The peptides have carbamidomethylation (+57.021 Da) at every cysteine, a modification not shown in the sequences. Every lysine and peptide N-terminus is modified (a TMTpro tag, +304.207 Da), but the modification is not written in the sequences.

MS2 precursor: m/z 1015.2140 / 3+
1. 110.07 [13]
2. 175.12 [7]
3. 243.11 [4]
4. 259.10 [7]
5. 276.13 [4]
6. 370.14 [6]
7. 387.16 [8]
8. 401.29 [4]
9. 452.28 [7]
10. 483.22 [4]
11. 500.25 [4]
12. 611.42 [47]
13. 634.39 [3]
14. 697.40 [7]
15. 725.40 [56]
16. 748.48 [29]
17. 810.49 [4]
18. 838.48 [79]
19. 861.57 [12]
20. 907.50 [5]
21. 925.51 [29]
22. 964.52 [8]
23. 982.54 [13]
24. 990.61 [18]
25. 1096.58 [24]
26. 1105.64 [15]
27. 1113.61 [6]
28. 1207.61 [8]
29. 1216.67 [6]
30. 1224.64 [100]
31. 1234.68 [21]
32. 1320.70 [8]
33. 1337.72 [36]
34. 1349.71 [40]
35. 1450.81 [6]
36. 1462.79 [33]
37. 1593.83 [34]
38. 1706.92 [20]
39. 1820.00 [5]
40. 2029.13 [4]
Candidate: FCIISGNQLLMLDEDEIHPLLIR
P(correct): 0.99
Mods: only the fixed ones
Formula: C130[13C]7H224N32[15N]2O39S2
Calculated mass: 3042.6207 Da
Intensity explained: 96%
Backbone bonds with an ion: 20 of 22
Measured neutral mass: 3042.620 Da
Peak identities:
110.07  imm(H)
175.12  y1
243.11  internal-NQ
259.10  internal-SGN
387.16  internal-SGNQ
401.29  y3
452.28  b1
611.42  y5
697.40  a3
725.40  b3
748.48  y6
810.49  a4
838.48  b4
861.57  y7
907.50  b5-H2O
925.51  b5
964.52  b6-H2O
982.54  b6
990.61  y8
1096.58  b7
1105.64  y9
1207.61  b8-NH3
1216.67  y21²⁺
1224.64  b8
1234.68  y10
1320.70  b9-NH3
1337.72  b9
1349.71  y11
1450.81  b10
1462.79  y12
1593.83  y13
1706.92  y14
1820.00  y15

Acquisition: The sample originates from Rattus norvegicus. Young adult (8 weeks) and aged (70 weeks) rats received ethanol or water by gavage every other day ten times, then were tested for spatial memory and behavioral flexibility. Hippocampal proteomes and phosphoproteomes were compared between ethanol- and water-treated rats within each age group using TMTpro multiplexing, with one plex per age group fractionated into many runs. Recorded for this sample: material: hippocampus; time: young adult (8 weeks old at start); tmt mix: ethanol gavage and water gavage rats; fraction: 9. Protein cleavage by trypsin. Acquisition instrument: Q Exactive HF.